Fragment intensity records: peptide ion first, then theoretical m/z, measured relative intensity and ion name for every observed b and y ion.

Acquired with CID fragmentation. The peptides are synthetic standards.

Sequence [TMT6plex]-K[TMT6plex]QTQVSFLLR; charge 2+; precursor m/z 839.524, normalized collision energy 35
- 288.203 (20) <y2>
- 401.287 (30) <y3>
- 522.334 (160) <b5²⁺>
- 548.355 (60) <y4>
- 565.850 (360) <b6²⁺>
- 587.428 (240) <b1>
- 635.388 (130) <y5>
- 639.385 (630) <b7²⁺>
- 695.927 (1000) <b8²⁺>
- 715.487 (130) <b2>
- 734.456 (80) <y6>
- 752.469 (300) <b9²⁺>
- 816.534 (90) <b3>
- 862.515 (60) <y7>
- 944.593 (130) <b4>
- 963.562 (150) <y8>
- 1043.661 (130) <b5>
- 1091.621 (320) <y9>
- 1130.693 (70) <b6>
- 1277.762 (70) <b7>
- 1390.846 (150) <b8>
- 1503.930 (300) <b9>

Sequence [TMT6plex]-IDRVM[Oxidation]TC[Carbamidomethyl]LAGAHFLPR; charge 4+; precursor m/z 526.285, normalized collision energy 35
- 175.119 (52) <y1>
- 266.666 (10) <y4²⁺>
- 272.172 (113) <y2>
- 357.229 (10) <b4²⁺>
- 370.714 (31) <y6²⁺>
- 385.256 (340) <y3>
- 414.885 (21) <y11³⁺>
- 430.747 (21) <b5²⁺>
- 434.743 (72) <y8²⁺>
- 458.281 (124) <b2>
- 463.897 (31) <y12³⁺>
- 481.271 (52) <b6²⁺>
- 491.285 (72) <y9²⁺>
- 496.920 (72) <y13³⁺>
- 532.324 (887) <y4>
- 548.954 (72) <y14³⁺>
- 561.286 (155) <b7²⁺>
- 571.300 (62) <y10²⁺>
- 573.295 (268) <b13³⁺>
- 587.296 (41) <y15³⁺>
- 614.382 (31) <b3>
- 617.828 (206) <b8²⁺>
- 621.824 (93) <y11²⁺>
- 643.341 (62) <b15³⁺>
- 653.346 (144) <b9²⁺>
- 669.383 (186) <y5>
- 681.857 (474) <b10²⁺>
- 695.342 (31) <y12²⁺>
- 713.451 (21) <b4>
- 717.376 (1000) <b11²⁺>
- 740.420 (41) <y6>
- 744.876 (21) <y13²⁺>
- 785.905 (62) <b12²⁺>
- 797.442 (82) <y7>
- 859.439 (10) <b13²⁺>
- 868.479 (21) <y8>

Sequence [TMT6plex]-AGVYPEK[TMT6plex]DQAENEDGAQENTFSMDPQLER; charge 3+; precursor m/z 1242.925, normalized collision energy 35
- 457.297 (50) <b3>
- 602.361 (10) <b7²⁺>
- 620.361 (70) <b4>
- 642.357 (670) <y5>
- 659.874 (150) <b8²⁺>
- 723.903 (10) <b9²⁺>
- 757.384 (20) <y6>
- 759.422 (20) <b10²⁺>
- 797.862 (10) <y13²⁺>
- 823.943 (50) <b11²⁺>
- 833.380 (10) <y14²⁺>
- 846.456 (40) <b6>
- 880.965 (30) <b12²⁺>
- 888.424 (50) <y7>
- 945.486 (40) <b13²⁺>
- 975.456 (60) <y8>
- 983.926 (10) <y17²⁺>
- 1002.999 (580) <b14²⁺>
- 1031.510 (30) <b15²⁺>
- 1040.948 (10) <y18²⁺>
- 1067.029 (70) <b16²⁺>
- 1105.469 (20) <y19²⁺>
- 1122.525 (50) <y9>
- 1131.058 (50) <b17²⁺>
- 1140.987 (10) <y20²⁺>
- 1195.579 (110) <b18²⁺>
- 1203.714 (40) <b7>
- 1205.017 (20) <y21²⁺>
- 1223.573 (60) <y10>
- 1252.601 (20) <b19²⁺>
- 1303.125 (20) <b20²⁺>
- 1318.741 (100) <b8>
- 1337.615 (40) <y11>
- 1376.659 (50) <b21²⁺>
- 1420.175 (30) <b22²⁺>
- 1441.159 (10) <y23²⁺>
- 1446.799 (10) <b9>
- 1466.658 (70) <y12>
- 1485.695 (30) <b23²⁺>
- 1517.836 (30) <b10>
- 1543.208 (1000) <b24²⁺>
- 1554.207 (20) <y25²⁺>
- 1635.738 (30) <y26²⁺>
- 1646.879 (30) <b11>
- 1665.754 (10) <y14>
- 1713.783 (20) <y28²⁺>
- 1722.775 (230) <y15>
- 1760.922 (20) <b12>
- 1776.828 (20) <b28²⁺>
- 1837.802 (20) <y16>
- 1889.964 (20) <b13>
- 1966.845 (10) <y17>

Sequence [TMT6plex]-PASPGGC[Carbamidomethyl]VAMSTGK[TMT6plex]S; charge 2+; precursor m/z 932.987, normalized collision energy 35
- 327.223 (27) <b1>
- 398.260 (293) <b2>
- 455.747 (27) <y7²⁺>
- 463.308 (67) <y2>
- 485.292 (626) <b3>
- 505.281 (13) <y8²⁺>
- 520.329 (160) <y3>
- 613.807 (40) <y10²⁺>
- 621.377 (147) <y4>
- 639.366 (53) <b5>
- 642.318 (13) <y11²⁺>
- 690.844 (80) <y12²⁺>
- 696.388 (107) <b6>
- 708.409 (373) <y5>
- 734.360 (40) <y13²⁺>
- 839.449 (240) <y6>
- 856.418 (213) <b7>
- 880.465 (933) <b14²⁺>
- 910.487 (467) <y7>
- 955.487 (147) <b8>
- 1009.555 (107) <y8>
- 1026.524 (240) <b9>
- 1157.564 (187) <b10>
- 1169.586 (53) <y9>
- 1226.607 (133) <y10>
- 1244.596 (120) <b11>
- 1283.629 (120) <y11>
- 1345.644 (80) <b12>
- 1380.681 (1000) <y12>
- 1402.666 (40) <b13>
- 1467.713 (280) <y13>
- 1538.750 (40) <y14>

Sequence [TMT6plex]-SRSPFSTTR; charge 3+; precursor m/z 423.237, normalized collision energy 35
- 175.119 (533) <y1>
- 232.627 (50) <y4²⁺>
- 237.155 (150) <b2²⁺>
- 276.167 (100) <y2>
- 280.671 (283) <b3²⁺>
- 317.202 (33) <b1>
- 329.198 (83) <b4²⁺>
- 354.687 (250) <y6²⁺>
- 377.214 (300) <y3>
- 398.203 (183) <y7²⁺>
- 402.732 (667) <b5²⁺>
- 446.248 (233) <b6²⁺>
- 464.246 (1000) <y4>
- 473.303 (100) <b2>
- 476.254 (67) <y8²⁺>
- 496.772 (467) <b7²⁺>
- 547.296 (533) <b8²⁺>
- 560.335 (50) <b3>
- 611.315 (383) <y5>
- 708.367 (367) <y6>
- 795.400 (133) <y7>
- 804.457 (17) <b5>

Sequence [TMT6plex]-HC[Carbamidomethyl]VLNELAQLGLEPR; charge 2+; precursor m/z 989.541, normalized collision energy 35
- 367.229 (430) <b1>
- 401.214 (70) <y3>
- 498.795 (150) <y9²⁺>
- 514.298 (60) <y4>
- 527.260 (620) <b2>
- 548.295 (190) <b7²⁺>
- 571.320 (430) <y5>
- 583.813 (140) <b8²⁺>
- 620.338 (10) <y11²⁺>
- 626.328 (680) <b3>
- 647.842 (220) <b9²⁺>
- 684.404 (440) <y6>
- 704.384 (130) <b10²⁺>
- 726.414 (20) <y13²⁺>
- 732.895 (130) <b11²⁺>
- 739.412 (680) <b4>
- 789.437 (30) <b12²⁺>
- 806.430 (20) <y14²⁺>
- 812.462 (340) <y7>
- 853.455 (750) <b5>
- 883.500 (620) <y8>
- 902.485 (50) <b14²⁺>
- 982.498 (20) <b6>
- 996.584 (500) <y9>
- 1095.582 (600) <b7>
- 1125.626 (440) <y10>
- 1166.619 (550) <b8>
- 1239.669 (940) <y11>
- 1294.677 (540) <b9>
- 1352.753 (1000) <y12>
- 1407.762 (420) <b10>
- 1451.822 (540) <y13>
- 1464.783 (190) <b11>
- 1577.867 (240) <b12>
- 1611.852 (1000) <y14>
- 1706.910 (810) <b13>
- 1803.963 (110) <b14>

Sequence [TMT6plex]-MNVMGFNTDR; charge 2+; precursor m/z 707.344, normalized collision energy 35
- 290.146 (20) <y2>
- 361.211 (150) <b1>
- 391.194 (30) <y3>
- 470.221 (30) <y8²⁺>
- 475.254 (330) <b2>
- 505.237 (80) <y4>
- 527.243 (20) <y9²⁺>
- 574.322 (630) <b3>
- 652.305 (60) <y5>
- 762.384 (270) <b5>
- 840.367 (350) <y7>
- 909.452 (340) <b6>
- 939.435 (220) <y8>
- 1023.495 (180) <b7>
- 1053.478 (420) <y9>
- 1124.543 (70) <b8>
- 1239.570 (1000) <b9>

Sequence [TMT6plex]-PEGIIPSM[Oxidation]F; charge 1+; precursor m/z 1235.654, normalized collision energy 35
- 456.266 (110) <b2>
- 497.206 (10) <y4>
- 513.287 (170) <b3>
- 626.371 (410) <b4>
- 739.455 (1000) <b5>
- 836.508 (20) <b6>
- 923.540 (50) <b7>
- 1070.575 (70) <b8>

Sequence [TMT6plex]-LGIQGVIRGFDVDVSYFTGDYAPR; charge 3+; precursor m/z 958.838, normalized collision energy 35
- 343.209 (85) <y3>
- 400.276 (34) <b2>
- 463.722 (17) <y8²⁺>
- 506.272 (508) <y4>
- 513.360 (68) <b3>
- 533.850 (68) <b8²⁺>
- 545.254 (17) <y9²⁺>
- 562.361 (17) <b9²⁺>
- 588.770 (17) <y10²⁺>
- 621.299 (34) <y5>
- 635.895 (51) <b10²⁺>
- 638.304 (34) <y11²⁺>
- 641.418 (68) <b4>
- 678.321 (68) <y6>
- 693.409 (763) <b11²⁺>
- 695.817 (34) <y12²⁺>
- 698.440 (51) <b5>
- 742.943 (102) <b12²⁺>
- 745.352 (85) <y13²⁺>
- 779.368 (136) <y7>
- 797.508 (102) <b6>
- 800.456 (712) <b13²⁺>
- 802.865 (34) <y14²⁺>
- 849.991 (136) <b14²⁺>
- 876.399 (85) <y15²⁺>
- 893.507 (237) <b15²⁺>
- 904.910 (458) <y16²⁺>
- 910.592 (169) <b7>
- 926.437 (1000) <y8>
- 975.038 (51) <b16²⁺>
- 982.961 (34) <y17²⁺>
- 1048.573 (153) <b17²⁺>
- 1066.693 (68) <b8>
- 1089.037 (17) <y19²⁺>
- 1089.500 (102) <y9>
- 1099.096 (51) <b18²⁺>
- 1117.547 (102) <y20²⁺>
- 1123.715 (51) <b9>
- 1127.607 (51) <b19²⁺>
- 1176.532 (169) <y10>
- 1181.577 (68) <y21²⁺>
- 1185.121 (542) <b20²⁺>
- 1238.119 (51) <y22²⁺>
- 1266.652 (356) <b21²⁺>
- 1270.783 (17) <b10>
- 1275.600 (441) <y11>
- 1302.171 (186) <b22²⁺>
- 1350.697 (102) <b23²⁺>
- 1385.810 (34) <b11>
- 1390.627 (68) <y12>
- 1484.879 (17) <b12>
- 1489.696 (356) <y13>
- 1599.906 (17) <b13>
- 1604.723 (17) <y14>
- 1698.974 (34) <b14>
- 1808.813 (34) <y16>

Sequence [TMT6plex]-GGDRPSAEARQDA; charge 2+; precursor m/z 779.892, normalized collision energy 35
- 459.240 (120) <b3>
- 550.776 (100) <y10²⁺>
- 560.279 (140) <y5>
- 613.826 (80) <b10²⁺>
- 615.341 (30) <b4>
- 636.800 (10) <y12²⁺>
- 677.855 (60) <b11²⁺>
- 735.368 (1000) <b12²⁺>
- 944.443 (40) <y9>
- 999.506 (130) <b8>
- 1100.544 (50) <y10>

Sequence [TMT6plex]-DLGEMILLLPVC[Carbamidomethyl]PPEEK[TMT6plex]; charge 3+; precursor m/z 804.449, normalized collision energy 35
- 345.197 (33) <b1>
- 366.210 (22) <y4²⁺>
- 376.276 (111) <y1>
- 414.737 (222) <y5²⁺>
- 494.752 (156) <y6²⁺>
- 505.318 (33) <y2>
- 544.286 (11) <y7²⁺>
- 592.813 (1000) <y8²⁺>
- 634.361 (33) <y3>
- 644.345 (33) <b4>
- 649.355 (233) <y9²⁺>
- 705.897 (67) <y10²⁺>
- 731.414 (67) <y4>
- 762.439 (22) <y11²⁺>
- 775.386 (267) <b5>
- 828.466 (811) <y5>
- 888.470 (211) <b6>
- 988.497 (167) <y6>
- 1001.554 (233) <b7>
- 1034.075 (11) <y16²⁺>
- 1087.566 (44) <y7>
- 1114.638 (200) <b8>
- 1184.618 (1000) <y8>
- 1227.722 (744) <b9>
- 1297.702 (33) <y9>
- 1423.843 (33) <b11>
- 1583.874 (44) <b12>

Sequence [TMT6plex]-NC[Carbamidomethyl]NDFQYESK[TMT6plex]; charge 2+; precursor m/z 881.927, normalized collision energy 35
- 344.213 (60) <b1>
- 376.276 (90) <y1>
- 463.308 (310) <y2>
- 504.244 (40) <b2>
- 592.350 (150) <y3>
- 618.287 (70) <b3>
- 733.314 (1000) <b4>
- 755.414 (200) <y4>
- 1008.441 (180) <b6>
- 1030.541 (760) <y6>
- 1145.568 (80) <y7>
- 1171.504 (120) <b7>
- 1259.611 (70) <y8>
- 1300.547 (260) <b8>
- 1387.579 (70) <b9>
- 1419.641 (80) <y9>

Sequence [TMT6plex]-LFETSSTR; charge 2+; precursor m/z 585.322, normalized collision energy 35
- 175.119 (100) <y1>
- 276.167 (50) <y2>
- 343.254 (540) <b1>
- 363.199 (40) <y3>
- 450.231 (90) <y4>
- 490.323 (320) <b2>
- 551.278 (990) <y5>
- 619.365 (1000) <b3>
- 680.321 (240) <y6>
- 720.413 (310) <b4>
- 807.445 (400) <b5>
- 827.389 (940) <y7>
- 894.477 (290) <b6>
- 995.525 (280) <b7>